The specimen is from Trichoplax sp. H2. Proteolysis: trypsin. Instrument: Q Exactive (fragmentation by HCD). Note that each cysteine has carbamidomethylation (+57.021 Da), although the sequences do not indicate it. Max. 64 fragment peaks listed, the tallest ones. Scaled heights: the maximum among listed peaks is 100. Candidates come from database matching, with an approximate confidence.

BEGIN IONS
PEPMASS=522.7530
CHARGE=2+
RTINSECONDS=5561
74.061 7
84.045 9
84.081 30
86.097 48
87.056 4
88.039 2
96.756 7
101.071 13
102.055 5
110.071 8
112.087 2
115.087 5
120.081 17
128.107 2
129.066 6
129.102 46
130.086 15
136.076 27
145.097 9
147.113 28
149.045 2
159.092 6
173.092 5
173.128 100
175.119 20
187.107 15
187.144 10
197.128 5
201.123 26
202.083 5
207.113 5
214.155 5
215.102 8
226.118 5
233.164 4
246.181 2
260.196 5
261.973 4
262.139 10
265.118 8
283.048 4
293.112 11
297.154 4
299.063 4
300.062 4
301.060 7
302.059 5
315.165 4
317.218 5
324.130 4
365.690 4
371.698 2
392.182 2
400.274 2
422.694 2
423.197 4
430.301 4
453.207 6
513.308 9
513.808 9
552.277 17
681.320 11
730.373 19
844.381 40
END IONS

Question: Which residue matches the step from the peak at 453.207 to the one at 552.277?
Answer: That is a gap of 99.070, so it matches valine (V) (residue mass 99.068).

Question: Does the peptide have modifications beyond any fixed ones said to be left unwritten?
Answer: None.

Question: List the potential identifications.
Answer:
* TVYEVYDR - high, 99%

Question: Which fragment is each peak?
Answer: 74.061: a1 | 84.045: Imm-E-18 | 88.039: Imm-D | 102.055: Imm-E | 112.087: Imm-R-17 | 136.076: Imm-Y | 173.128: a2 | 175.119: y1 | 201.123: b2 | 392.182: int(VYE) | 422.694: y6(2+) | 453.207: y3 | 552.277: y4 | 681.320: y5 | 844.381: y6

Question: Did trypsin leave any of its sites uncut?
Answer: Zero missed sites.